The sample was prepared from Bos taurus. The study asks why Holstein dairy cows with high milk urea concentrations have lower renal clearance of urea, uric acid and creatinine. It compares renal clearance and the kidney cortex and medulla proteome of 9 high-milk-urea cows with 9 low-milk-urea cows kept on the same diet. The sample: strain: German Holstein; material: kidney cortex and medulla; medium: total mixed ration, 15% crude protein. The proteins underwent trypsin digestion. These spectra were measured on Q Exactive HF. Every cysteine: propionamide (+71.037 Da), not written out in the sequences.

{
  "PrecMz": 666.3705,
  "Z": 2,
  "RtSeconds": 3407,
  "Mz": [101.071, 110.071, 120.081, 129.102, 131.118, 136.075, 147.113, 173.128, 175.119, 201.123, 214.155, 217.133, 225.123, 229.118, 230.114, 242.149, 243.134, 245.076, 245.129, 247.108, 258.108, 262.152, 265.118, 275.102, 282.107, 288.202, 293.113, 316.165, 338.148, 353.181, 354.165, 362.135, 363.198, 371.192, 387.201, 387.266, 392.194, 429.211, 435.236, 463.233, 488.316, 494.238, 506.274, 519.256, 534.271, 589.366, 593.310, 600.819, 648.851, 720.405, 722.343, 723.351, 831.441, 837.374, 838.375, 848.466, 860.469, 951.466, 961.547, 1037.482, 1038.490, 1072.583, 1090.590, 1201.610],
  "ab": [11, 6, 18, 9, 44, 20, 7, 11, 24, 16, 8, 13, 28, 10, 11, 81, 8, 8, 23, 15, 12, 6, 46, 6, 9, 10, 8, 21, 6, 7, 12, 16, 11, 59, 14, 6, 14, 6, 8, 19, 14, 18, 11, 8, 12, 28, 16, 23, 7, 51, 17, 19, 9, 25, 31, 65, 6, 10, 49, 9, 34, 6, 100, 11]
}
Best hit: IQELQMTTVLR
Est. probability: 0.99
Modified residues: none | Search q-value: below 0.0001 | Protein match: Threonine synthase-like 2 (THNSL2, A0AAA9S0R8) | Protein's organism: Bos taurus
Interpreted peaks: y9 1090.59; b2 242.15; y7 848.47; b3 371.19; y6 720.41; y8 961.55; b2-NH3 225.12; y5 589.37; y1 175.12; y10-H2O^2 600.82; int. TV 201.12; y4 488.32; int. QE 258.11; b3-NH3 354.17; int. QE-CO 230.11; imm. Q 101.07; int. TV-CO 173.13; y2 288.20; y7-NH3 831.44; int. EL 243.13; a2 214.16; b3-H2O 353.18; y9-H2O 1072.58; y3 387.27
Looks chimeric with: EYSLDEVMTSR, 2+, precursor 665.30. Ions: y2 262.15; b2 293.11; y3 363.20; y4 494.24; y5 593.31; y7 837.37